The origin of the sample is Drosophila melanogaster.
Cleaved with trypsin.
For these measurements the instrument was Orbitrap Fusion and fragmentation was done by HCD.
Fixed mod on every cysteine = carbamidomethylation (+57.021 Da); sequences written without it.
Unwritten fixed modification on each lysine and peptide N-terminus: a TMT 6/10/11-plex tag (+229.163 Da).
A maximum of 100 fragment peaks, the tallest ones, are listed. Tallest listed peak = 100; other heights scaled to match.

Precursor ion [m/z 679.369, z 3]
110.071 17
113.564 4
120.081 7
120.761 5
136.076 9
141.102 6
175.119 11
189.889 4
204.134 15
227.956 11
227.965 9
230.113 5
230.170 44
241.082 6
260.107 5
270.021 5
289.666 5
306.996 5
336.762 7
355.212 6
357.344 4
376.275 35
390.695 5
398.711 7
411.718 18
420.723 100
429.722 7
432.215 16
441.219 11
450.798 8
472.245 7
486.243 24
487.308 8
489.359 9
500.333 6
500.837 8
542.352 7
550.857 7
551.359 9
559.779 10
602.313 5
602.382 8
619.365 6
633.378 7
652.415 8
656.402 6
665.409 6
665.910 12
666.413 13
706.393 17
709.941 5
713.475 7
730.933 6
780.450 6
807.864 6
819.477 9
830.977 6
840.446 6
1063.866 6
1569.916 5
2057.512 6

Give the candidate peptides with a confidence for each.
GVTHTDMFVLSQDK - 0.99

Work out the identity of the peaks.
- 376.275: y1 +K
- 619.365: y3 +QD
- 706.393: y4 +S
- 819.477: y5 +L
- 487.308: b3 +GVT
- 840.446: b6 +HTD
- 420.723: b6++
- 486.243: b7++ +M
- 559.779: b8++ +F
- 411.718: b6-H2O++
- 110.071: immonium H
- 120.081: immonium F
- 230.170: tag ion

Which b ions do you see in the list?
b3, b6, b7 and b8.

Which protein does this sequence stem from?
LD47970p (anon-WO0172774.58, Q9VTZ7), residues 268 to 281.